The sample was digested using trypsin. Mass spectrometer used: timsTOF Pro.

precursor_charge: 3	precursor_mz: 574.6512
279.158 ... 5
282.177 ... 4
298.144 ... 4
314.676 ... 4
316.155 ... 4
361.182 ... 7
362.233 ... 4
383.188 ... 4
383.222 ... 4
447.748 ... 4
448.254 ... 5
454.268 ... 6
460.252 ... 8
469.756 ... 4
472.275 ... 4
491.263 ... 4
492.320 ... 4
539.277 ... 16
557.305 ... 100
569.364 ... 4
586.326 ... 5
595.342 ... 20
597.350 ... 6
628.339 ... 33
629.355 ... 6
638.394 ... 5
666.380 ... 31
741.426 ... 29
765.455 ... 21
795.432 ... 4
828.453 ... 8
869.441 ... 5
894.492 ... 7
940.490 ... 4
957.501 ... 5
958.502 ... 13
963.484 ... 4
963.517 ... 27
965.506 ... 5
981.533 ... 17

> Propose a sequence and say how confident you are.
PALAELAVESLAPVGER
Certainty: confident

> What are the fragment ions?
y5^2 = 279.16, b3 = 282.18, y6^2 = 314.68, y3 = 361.18, y4 = 460.25, y5 = 557.31, b6 = 595.34, y6 = 628.34, b7 = 666.38, y7 = 741.43, b8 = 765.46, y8 = 828.45, b9 = 894.49, y9-NH3 = 940.49, y9 = 957.50, b10-H2O = 963.52, b10 = 981.53